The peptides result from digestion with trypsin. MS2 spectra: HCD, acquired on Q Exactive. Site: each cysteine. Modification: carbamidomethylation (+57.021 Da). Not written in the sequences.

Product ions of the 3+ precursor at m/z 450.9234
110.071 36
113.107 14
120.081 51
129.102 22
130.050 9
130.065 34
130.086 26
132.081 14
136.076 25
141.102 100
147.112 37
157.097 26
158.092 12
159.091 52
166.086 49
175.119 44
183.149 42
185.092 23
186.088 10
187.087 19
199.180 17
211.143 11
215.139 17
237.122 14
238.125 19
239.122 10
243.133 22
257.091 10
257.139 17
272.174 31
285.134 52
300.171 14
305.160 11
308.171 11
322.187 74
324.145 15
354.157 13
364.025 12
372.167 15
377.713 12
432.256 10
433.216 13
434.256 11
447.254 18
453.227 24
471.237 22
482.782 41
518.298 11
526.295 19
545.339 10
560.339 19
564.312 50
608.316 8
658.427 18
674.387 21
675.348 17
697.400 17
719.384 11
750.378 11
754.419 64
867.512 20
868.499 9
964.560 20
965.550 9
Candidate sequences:
1. IWSPIGHLNSVK, 0.99
Calculated mass: 1349.7456 Da; Intensity explained: 31%; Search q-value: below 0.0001; Neutral mass: 1349.748 Da
Assignments:
110.071 36 "Imm-H"
113.107 14 "unassigned"
120.081 51 "unassigned"
129.102 22 "y1-H2O"
130.050 9 "unassigned"
130.065 34 "unassigned"
130.086 26 "y1-NH3"
132.081 14 "unassigned"
136.076 25 "unassigned"
141.102 100 "unassigned"
147.112 37 "y1"
157.097 26 "unassigned"
158.092 12 "unassigned"
159.091 52 "Imm-W"
166.086 49 "unassigned"
175.119 44 "unassigned"
183.149 42 "unassigned"
185.092 23 "unassigned"
186.088 10 "unassigned"
187.087 19 "unassigned"
199.180 17 "unassigned"
211.143 11 "unassigned"
215.139 17 "unassigned"
237.122 14 "unassigned"
238.125 19 "unassigned"
239.122 10 "unassigned"
243.133 22 "unassigned"
257.091 10 "unassigned"
257.139 17 "unassigned"
272.174 31 "a2"
285.134 52 "unassigned"
300.171 14 "b2"
305.160 11 "unassigned"
308.171 11 "IGH internal"
322.187 74 "unassigned"
324.145 15 "unassigned"
354.157 13 "unassigned"
364.025 12 "unassigned"
372.167 15 "unassigned"
377.713 12 "y7(2+)"
432.256 10 "unassigned"
433.216 13 "unassigned"
434.256 11 "y8(2+)"
447.254 18 "y4"
453.227 24 "unassigned"
471.237 22 "unassigned"
482.782 41 "y9(2+)"
518.298 11 "unassigned"
526.295 19 "y10(2+)"
545.339 10 "unassigned"
560.339 19 "y5"
564.312 50 "unassigned"
608.316 8 "unassigned"
658.427 18 "unassigned"
674.387 21 "unassigned"
675.348 17 "unassigned"
697.400 17 "y6"
719.384 11 "unassigned"
750.378 11 "unassigned"
754.419 64 "y7"
867.512 20 "y8"
868.499 9 "unassigned"
964.560 20 "y9"
965.550 9 "unassigned"